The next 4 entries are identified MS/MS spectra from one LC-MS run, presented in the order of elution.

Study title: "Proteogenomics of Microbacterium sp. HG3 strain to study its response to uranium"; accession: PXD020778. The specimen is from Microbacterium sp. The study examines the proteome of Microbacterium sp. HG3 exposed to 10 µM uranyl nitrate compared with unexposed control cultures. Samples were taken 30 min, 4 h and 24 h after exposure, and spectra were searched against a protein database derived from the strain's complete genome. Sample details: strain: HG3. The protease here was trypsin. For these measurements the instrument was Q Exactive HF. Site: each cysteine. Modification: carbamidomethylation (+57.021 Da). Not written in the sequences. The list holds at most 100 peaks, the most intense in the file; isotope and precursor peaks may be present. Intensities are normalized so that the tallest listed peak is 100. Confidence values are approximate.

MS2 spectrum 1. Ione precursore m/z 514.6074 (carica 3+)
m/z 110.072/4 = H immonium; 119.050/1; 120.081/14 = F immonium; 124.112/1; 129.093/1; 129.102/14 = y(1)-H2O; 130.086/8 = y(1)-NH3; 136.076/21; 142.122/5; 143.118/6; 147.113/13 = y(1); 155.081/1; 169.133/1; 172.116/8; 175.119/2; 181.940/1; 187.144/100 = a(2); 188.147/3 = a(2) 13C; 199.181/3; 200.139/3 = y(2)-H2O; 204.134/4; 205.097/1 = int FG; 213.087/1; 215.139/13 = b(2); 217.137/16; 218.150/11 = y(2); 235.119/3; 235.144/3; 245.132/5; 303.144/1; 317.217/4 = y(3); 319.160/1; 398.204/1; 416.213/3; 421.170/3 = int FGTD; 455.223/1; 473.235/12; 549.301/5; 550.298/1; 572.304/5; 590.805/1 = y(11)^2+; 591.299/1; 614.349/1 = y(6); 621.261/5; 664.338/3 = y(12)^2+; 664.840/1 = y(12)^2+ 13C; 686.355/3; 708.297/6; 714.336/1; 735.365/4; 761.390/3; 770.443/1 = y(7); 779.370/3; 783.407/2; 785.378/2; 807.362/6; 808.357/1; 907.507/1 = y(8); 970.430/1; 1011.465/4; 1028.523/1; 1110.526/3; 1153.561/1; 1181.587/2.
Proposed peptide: TIFGTDHRAPEVAK (firm, 99%)
Molecular formula: C68H108N20O21
Calculated monoisotopic mass: 1540.7998 Da
Precursor error: +0.4 ppm
Observed mass: 1540.800 Da
Likely also present: YREGDSVYVGPDGK [z=3] - 204.134 is y(2), 319.160 is y(3), 416.213 is y(4), 473.235 is y(5), 572.304 is y(6), 621.261 is b(5), 708.297 is b(6), 735.365 is y(7), 807.362 is b(7)

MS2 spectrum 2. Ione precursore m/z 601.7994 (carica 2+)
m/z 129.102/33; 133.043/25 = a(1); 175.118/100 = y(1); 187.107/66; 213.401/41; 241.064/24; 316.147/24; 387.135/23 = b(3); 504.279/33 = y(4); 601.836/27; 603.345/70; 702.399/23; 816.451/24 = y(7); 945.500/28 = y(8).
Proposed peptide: CPENVVTVER (good, 90%)
Molecular formula: C49H83N15O18S
Calculated monoisotopic mass: 1201.5761 Da
Precursor error: +6.8 ppm
Observed mass: 1201.584 Da

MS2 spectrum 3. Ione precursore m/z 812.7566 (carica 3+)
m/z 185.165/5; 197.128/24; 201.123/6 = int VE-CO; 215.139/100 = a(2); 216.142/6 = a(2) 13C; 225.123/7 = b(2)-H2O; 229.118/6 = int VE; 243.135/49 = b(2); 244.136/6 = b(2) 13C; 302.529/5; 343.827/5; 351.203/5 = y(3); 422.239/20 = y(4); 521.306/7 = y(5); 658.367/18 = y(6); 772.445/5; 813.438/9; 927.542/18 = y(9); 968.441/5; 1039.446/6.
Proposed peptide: ELVESTLREHDAEGVIHVAGFK (good, 90%)
Molecular formula: C107H170N30O35
Calculated monoisotopic mass: 2435.2445 Da
Precursor error: +1.4 ppm
Observed mass: 2435.248 Da

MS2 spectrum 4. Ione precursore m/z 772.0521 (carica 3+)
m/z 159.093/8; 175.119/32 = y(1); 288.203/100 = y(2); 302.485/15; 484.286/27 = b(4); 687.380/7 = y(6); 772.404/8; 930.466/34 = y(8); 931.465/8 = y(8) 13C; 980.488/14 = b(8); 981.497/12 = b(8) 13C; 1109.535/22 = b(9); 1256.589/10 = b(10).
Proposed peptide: RLVDYFADEFKNENGIDLR (good, 90%)
Molecular formula: C103H156N28O33
Calculated monoisotopic mass: 2313.1390 Da
Precursor error: -1.9 ppm
Observed mass: 2313.134 Da